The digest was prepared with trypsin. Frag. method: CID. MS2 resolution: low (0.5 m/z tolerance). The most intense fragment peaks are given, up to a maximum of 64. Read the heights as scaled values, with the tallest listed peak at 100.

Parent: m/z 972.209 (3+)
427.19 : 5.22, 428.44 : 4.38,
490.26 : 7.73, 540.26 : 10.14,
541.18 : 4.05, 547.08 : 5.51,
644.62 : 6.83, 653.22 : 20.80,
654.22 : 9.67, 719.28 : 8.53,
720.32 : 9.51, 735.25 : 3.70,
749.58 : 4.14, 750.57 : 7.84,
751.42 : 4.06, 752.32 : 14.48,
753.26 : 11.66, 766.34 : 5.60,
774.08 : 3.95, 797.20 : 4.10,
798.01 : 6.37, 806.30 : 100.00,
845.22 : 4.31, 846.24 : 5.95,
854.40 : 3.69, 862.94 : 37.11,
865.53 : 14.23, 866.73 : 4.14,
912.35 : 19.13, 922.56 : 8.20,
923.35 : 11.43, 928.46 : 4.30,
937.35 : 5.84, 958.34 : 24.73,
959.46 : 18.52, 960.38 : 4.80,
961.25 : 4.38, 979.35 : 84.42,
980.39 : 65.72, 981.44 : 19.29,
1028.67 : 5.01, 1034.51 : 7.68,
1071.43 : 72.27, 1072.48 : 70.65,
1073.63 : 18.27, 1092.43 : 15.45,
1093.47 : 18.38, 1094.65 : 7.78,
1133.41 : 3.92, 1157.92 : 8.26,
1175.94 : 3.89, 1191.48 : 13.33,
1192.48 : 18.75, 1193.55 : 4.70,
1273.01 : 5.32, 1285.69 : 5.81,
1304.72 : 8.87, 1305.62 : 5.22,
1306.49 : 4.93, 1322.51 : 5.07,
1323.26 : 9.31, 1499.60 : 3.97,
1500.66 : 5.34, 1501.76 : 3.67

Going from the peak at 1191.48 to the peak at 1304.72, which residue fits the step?
They sit 113.24 apart, and that matches leucine or isoleucine (L/I) (residue mass 113.08).

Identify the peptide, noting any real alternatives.
[+229.1629]-QEWTAIIPNSQLIVIPYPHNVPR
Assignment confidence: 99%

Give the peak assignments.
490.26: y8++; 653.22: y11++ or y17+++; 719.28: y6; 806.30: b12++; 845.22: b5; 862.94: b13++; 912.35: b14++; 922.56: y16++; 958.34: b6; 959.46: b6 13C; 979.35: y8; 980.39: y8 13C; 1071.43: b7; 1092.43: y9; 1191.48: y10; 1304.72: y11; 1305.62: y11 13C